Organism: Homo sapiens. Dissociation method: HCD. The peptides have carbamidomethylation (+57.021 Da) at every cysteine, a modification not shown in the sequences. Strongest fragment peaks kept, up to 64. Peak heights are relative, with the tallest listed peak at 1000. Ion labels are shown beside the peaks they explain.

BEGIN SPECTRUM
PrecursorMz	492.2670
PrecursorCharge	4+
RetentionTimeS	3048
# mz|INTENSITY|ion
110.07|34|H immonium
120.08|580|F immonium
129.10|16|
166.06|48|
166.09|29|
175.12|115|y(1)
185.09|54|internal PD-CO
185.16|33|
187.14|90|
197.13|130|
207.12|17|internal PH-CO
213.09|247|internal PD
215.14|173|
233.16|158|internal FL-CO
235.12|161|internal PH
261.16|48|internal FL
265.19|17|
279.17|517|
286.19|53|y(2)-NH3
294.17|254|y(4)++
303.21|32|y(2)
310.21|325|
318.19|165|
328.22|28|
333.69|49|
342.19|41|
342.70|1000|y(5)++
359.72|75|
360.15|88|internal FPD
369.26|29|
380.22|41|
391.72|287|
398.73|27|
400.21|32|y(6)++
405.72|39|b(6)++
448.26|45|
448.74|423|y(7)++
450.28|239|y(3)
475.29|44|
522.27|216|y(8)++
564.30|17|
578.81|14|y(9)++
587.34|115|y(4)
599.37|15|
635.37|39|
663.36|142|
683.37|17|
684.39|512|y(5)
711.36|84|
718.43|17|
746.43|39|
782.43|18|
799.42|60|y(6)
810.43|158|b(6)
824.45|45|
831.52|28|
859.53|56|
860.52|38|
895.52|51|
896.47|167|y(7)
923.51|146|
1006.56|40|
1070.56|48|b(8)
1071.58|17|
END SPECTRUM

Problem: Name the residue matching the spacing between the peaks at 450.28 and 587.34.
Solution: A residue mass of 137.06, that of histidine (H), matches the observed gap of 137.06.

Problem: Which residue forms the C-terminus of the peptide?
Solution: It is arginine (R).

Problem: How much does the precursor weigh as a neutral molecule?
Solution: 1965.039 Da = 4 × (m/z − 1.00728).

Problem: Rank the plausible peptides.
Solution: (ac)-LTKMFFLFPDPHFKR
Reliability: highly likely, 90%

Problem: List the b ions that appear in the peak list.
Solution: b6 and b8.

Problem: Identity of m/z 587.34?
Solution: The ion at m/z 587.34 is y(4), corresponding to the last 4 residues (HFKR), charge 1+.